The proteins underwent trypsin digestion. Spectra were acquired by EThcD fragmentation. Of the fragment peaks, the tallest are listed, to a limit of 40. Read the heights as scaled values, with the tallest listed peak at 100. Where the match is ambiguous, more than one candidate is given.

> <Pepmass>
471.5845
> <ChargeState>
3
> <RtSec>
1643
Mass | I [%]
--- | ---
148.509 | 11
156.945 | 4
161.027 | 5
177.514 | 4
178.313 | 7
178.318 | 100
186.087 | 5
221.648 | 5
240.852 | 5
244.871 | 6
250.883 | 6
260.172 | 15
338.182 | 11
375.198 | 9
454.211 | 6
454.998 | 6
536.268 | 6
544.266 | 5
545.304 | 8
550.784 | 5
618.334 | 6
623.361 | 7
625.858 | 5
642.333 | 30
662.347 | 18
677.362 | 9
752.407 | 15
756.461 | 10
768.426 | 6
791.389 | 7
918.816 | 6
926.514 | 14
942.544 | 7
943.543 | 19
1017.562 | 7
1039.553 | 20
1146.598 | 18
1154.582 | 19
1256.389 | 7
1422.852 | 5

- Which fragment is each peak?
  - y6, 768.426
- z5, 623.361
- z6, 752.407
- z9, 1039.553
- z10, 1154.582
- c2, 260.172
- c3, 375.198
- c6, 662.347
- c7, 791.389
- c9, 1017.562
- c10, 1146.598
- c11 2+, 642.333

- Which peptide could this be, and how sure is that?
  KNDTVSEIIEHK
Probability: 99%

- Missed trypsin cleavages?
  Cleavage did not occur after K1; the total is 1.